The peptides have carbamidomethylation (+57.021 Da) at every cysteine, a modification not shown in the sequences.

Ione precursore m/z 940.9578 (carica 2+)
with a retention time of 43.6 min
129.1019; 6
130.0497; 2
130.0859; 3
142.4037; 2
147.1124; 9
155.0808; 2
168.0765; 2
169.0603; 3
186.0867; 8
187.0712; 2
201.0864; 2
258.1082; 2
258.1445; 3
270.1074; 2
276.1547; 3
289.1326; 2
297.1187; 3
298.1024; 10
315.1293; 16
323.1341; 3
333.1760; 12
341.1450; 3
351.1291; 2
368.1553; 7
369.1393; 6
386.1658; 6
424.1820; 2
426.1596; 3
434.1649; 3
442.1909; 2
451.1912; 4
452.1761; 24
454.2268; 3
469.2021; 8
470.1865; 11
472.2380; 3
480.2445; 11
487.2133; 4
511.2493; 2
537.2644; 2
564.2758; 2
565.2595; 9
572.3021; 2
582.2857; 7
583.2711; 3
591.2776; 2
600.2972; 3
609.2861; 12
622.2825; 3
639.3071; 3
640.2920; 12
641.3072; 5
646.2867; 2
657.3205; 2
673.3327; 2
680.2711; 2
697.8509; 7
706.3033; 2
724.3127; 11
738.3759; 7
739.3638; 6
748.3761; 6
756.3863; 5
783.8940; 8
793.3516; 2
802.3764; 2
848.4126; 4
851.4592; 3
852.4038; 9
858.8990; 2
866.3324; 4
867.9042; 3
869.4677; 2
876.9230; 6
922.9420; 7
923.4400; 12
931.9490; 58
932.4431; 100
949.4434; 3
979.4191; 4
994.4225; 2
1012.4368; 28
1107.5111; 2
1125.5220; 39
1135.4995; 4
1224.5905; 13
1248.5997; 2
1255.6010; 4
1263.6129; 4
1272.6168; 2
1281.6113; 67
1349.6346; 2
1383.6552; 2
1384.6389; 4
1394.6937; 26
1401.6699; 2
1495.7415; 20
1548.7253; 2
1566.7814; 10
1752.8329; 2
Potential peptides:
#1 QGEATLGVICKDEFGEK (very high)
Molecular formula: C80H129N21O29S
Calculated mass: 1879.8986 Da
Backbone bonds with an ion: 16 of 16
Fragment annotation:
m/z 932.4431: parent-NH3^2
m/z 1281.6113: y11
m/z 931.9490: parent-H2O^2
m/z 1125.5220: y9
m/z 1012.4368: y8
m/z 1394.6937: y12
m/z 1495.7415: y13
m/z 315.1293: b3
m/z 1224.5905: y10
m/z 333.1760: y3
m/z 609.2861: y5
m/z 640.2920: b7-NH3
m/z 470.1865: b5-NH3
m/z 724.3127: y6
m/z 480.2445: y4
m/z 298.1024: b3-NH3
m/z 1566.7814: y14
m/z 852.4038: y7
m/z 147.1124: y1
m/z 783.8940: y14^2
m/z 469.2021: b5-H2O
m/z 186.0867: b2
m/z 368.1553: b4-H2O
m/z 738.3759: b8-H2O
m/z 697.8509: y12^2
m/z 582.2857: b6-H2O
m/z 748.3761: y13^2
m/z 129.1019: y1-H2O
m/z 369.1393: b4-NH3
m/z 876.9230: y16^2
m/z 739.3638: b8-NH3
m/z 386.1658: b4
m/z 641.3072: y11^2
m/z 756.3863: b8
m/z 1384.6389: b13-NH3
m/z 487.2133: b5
m/z 848.4126: y15^2
m/z 1255.6010: b12-NH3
m/z 297.1187: b3-H2O
m/z 169.0603: b2-NH3
m/z 130.0859: y1-NH3
m/z 583.2711: b6-NH3
m/z 276.1547: y2
m/z 851.4592: b9-H2O
m/z 867.9042: b16^2
m/z 600.2972: b6
m/z 258.1445: y2-H2O
m/z 639.3071: b7-H2O
m/z 168.0765: b2-H2O
m/z 1107.5111: y9-H2O
m/z 258.1082: int GEA
m/z 289.1326: int CK
m/z 1401.6699: b13
m/z 1548.7253: b14
m/z 869.4677: b9
m/z 591.2776: y5-H2O
m/z 1272.6168: b12
m/z 657.3205: b7
m/z 201.0864: int EA
m/z 994.4225: y8-H2O
m/z 706.3033: y6-H2O
m/z 858.8990: b16-H2O^2
m/z 1383.6552: b13-H2O
m/z 572.3021: a6
m/z 1752.8329: y16
m/z 187.0712: int GE

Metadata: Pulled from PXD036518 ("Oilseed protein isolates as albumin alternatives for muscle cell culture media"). Recorded for this sample: organism: Brassica napus; material: rapeseed protein isolate; extract: alkaline extraction, acid precipitation, soluble at pH 7.2, ultrafiltration 3 kDa. Protease: trypsin. Instrument: Orbitrap Exploris 480 (fragmentation by HCD).